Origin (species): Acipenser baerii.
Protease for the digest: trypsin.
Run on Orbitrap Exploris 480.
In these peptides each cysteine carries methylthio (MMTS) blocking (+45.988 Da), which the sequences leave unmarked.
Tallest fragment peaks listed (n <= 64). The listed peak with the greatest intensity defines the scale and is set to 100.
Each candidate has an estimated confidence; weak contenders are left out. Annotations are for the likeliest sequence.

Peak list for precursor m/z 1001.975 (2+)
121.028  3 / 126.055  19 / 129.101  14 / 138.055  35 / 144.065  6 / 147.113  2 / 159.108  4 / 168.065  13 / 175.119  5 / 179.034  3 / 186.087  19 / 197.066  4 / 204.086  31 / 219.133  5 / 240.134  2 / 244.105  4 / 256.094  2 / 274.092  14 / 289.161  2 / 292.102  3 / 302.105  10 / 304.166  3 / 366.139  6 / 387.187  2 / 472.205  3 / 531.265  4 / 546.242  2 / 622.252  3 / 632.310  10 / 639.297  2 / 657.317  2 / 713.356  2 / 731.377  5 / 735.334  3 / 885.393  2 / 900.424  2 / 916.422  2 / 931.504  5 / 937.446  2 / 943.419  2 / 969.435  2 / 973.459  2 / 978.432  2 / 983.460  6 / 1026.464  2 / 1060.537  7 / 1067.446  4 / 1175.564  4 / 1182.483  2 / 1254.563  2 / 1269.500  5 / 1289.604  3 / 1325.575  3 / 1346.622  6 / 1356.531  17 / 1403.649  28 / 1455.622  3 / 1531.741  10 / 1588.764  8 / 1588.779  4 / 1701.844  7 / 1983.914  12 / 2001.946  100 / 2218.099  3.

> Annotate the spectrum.
175.119 [y1], 289.161 [y3], 531.265 [y6], 632.310 [y7], 731.377 [y8], 1060.537 [y11], 1175.564 [y12], 1289.604 [y13], 1346.622 [y14], 1403.649 [y15], 1531.741 [y16], 1588.764 [y17], 1701.844 [y18], 472.205 [b5], 657.317 [b7], 943.419 [b10], 900.424 [y19-NH3^2], 1254.563 [b13-H2O], 186.087 [AGG internal]

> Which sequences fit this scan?
ADDLGKGGNDESLVTGNAGGR
Match confidence: almost certain

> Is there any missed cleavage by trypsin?
1, on the C-terminal side of K6.

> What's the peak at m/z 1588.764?
You are looking at y17 at m/z 1588.764, which corresponds to the last 17 residues (GKGGNDESLVTGNAGGR), charge 1+.

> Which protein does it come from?
superoxide dismutase (EOD39_11434, A0A444UNS6, Acipenser ruthenus), residues 193 to 213 (shared; other genes: 3).